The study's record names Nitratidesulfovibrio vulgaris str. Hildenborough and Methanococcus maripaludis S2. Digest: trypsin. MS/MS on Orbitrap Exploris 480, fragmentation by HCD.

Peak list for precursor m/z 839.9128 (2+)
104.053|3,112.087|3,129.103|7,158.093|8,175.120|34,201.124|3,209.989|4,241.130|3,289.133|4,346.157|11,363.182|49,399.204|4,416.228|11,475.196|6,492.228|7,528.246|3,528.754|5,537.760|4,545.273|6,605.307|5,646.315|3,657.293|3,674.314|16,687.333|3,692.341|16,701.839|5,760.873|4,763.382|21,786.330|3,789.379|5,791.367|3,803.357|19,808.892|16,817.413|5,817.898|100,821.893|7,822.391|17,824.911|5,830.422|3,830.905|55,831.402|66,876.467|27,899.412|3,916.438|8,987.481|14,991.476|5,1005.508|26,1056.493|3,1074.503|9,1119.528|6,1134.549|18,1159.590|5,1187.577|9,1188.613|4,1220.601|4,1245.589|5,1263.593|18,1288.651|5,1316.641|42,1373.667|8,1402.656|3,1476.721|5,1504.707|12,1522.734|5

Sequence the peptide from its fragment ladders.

Precursor m/z = 839.9128, charge = 2+, neutral mass = 1677.811 Da.

The y series is read from the C-terminus and starts from water plus a proton (19.018):
y1 175.120: +156.102 = R
y3 363.182: +188.062 = maybe G + M, or S + T; order not shown
y4 492.228: +129.046 = E
y5 605.307: +113.079 = L/I
y6 692.341: +87.034 = S
y7 763.382: +71.041 = A
y8 876.467: +113.085 = L/I
y9 1005.508: +129.041 = E
y10 1134.549: +129.041 = E
y11 1263.593: +129.044 = E
How far from the last y ion to MH+? 415.23 = a stretch of undetermined residues

With a proton (1.007) as the starting point, the b ladder from the N-terminus reads:
b ion 416.228: +415.221 = a stretch of undetermined residues
b ion 545.273: +129.045 = E
b ion 674.314: +129.041 = E
b ion 803.357: +129.043 = E
b ion 916.438: +113.081 = L/I
b ion 987.481: +71.043 = A
b ion 1074.503: +87.022 = S
b ion 1316.641: +242.138 = maybe E + L/I, or K + N; order not shown
b ion 1373.667: +57.026 = G
b ion 1504.707: +131.040 = M
Beyond the last b ion, up to the whole peptide (MH+, less water): 156.10 = R

Result: {415.221}EEELASLEGMR, incomplete where a mass is shown. L is written for L/I.

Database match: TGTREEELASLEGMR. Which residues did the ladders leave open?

TGTR weighs 415.218, for the gap of 415.221.
Whole peptide: calculated 1677.799 Da, measured 1677.811.

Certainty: 99%
Interpreted peaks: 831.402 parent-NH3++ | 830.905 parent-H2O++ | 363.182 y3+ | 1316.641 b12+ | 175.120 y1+ | 876.467 y8+ | 1005.508 y9+ | 763.382 y7+ | 803.357 b7+ | 1263.593 y11+ | 1134.549 y10+ | 674.314 b6+ | 692.341 y6+ | 987.481 b9+ | 1504.707 b14+ | 416.228 b4+ | 346.157 y3-NH3+ | 1074.503 b10+ | 158.093 y1-NH3+ | 1373.667 b13+ | 916.438 b8+ | 492.228 y4+ | 475.196 y4-NH3+ | 545.273 b5+ | 1288.651 a12+ | 1245.589 y11-H2O+ | 528.754 b10-H2O++ | 789.379 y14++ | 605.307 y5+ | 701.839 y12-NH3++ | 289.133 y2-NH3+ | 399.204 b4-NH3+ | 760.873 y13++ | 537.760 b10++ | 528.246 b5-NH3+ | 104.053 imm. M | 1056.493 b10-H2O+ | 899.412 b8-NH3+ | 201.124 int(SL) | 687.333 b13++ | 112.087 imm. R-NH3 | 646.315 a6+ | 657.293 b6-NH3+ | 786.330 b7-NH3+ | 1402.656 y12-NH3+